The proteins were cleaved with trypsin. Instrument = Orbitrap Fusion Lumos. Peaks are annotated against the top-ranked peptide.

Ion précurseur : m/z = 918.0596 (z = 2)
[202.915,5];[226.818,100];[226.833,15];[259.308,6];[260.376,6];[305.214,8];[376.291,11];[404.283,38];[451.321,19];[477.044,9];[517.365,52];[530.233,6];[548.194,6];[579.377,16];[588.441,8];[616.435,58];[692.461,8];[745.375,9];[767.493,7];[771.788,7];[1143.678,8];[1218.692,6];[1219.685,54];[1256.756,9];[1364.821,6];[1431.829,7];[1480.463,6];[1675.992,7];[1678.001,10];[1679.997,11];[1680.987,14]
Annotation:
* 451.321 = y1+ +K(tmtpro)
* 579.377 = y2+ +Q
* 692.461 = y3+ +I
* 1219.685 = y8+
* 1431.829 = y10+ +LV
* 404.283 = b1+ +(tmtpro)-V
* 517.365 = b2+ +L
* 616.435 = b3+ +V
* 1256.756 = b9+
* 376.291 = a1+
* 588.441 = a3+
* 305.214 = whole tag
Candidate peptides: {"(tmtpro)-VLVPTQ(deam)EAIQK(tmtpro)": "90%"}
Modified residues: a TMTpro tag on the N-terminus, deamidation on Q6 and a TMTpro tag on K11 | Formula: C71[13C]14H145N15[15N]4O24 | Error: -0.8 ppm | Order not shown by the fragments: P4-A8